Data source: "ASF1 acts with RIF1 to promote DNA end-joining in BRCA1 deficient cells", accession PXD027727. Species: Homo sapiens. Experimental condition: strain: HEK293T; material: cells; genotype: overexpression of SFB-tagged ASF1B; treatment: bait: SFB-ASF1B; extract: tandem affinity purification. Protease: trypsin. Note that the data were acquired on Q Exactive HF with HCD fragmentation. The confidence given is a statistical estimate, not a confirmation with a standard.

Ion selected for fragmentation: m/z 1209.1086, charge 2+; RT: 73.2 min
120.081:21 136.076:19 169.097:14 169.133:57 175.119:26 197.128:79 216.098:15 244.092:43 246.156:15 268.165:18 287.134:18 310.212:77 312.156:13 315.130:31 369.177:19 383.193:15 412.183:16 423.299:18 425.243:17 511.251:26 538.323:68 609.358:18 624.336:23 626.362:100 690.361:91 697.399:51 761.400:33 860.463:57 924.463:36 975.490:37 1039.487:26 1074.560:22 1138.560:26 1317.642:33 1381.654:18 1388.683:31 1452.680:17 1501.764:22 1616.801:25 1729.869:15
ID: N[Deamidated]GAAPVLLDLANEVDYAPSLM[Oxidation]AR (prob. 80%); N[Deamidated]GAAPVLLDLANEVDYAP[Oxidation]SLMAR (prob. 15%)
Localization is not certain.
From protein: CDAN1-interacting nuclease 1 (CDIN1, Q9Y2V0); Precursor neutral mass: 2416.203 Da
Assigned peaks for the first candidate: 175.119 = y1 +R, 246.156 = y2 +A, 690.361 = y6, 761.400 = y7 +A, 924.463 = y8 +Y, 1039.487 = y9 +D, 1138.560 = y10 +V, 1381.654 = y12 +NE, 1452.680 = y13 +A, 244.092 = b3 +N[Deamidated]GA, 315.130 = b4 +A, 412.183 = b5 +P, 511.251 = b6 +V, 624.336 = b7 +L, 626.362 = y6-64, 697.399 = y7-64, 860.463 = y8-64, 975.490 = y9-64, 1074.560 = y10-64, 1317.642 = y12-64, 1388.683 = y13-64, 1501.764 = y14-64, 1616.801 = y15-64, 1729.869 = y16-64, 216.098 = a3, 287.134 = a4, 268.165 = internal APV, 310.212 = internal PVL, 423.299 = internal PVLL, 538.323 = internal PVLLD, 136.076 = immonium Y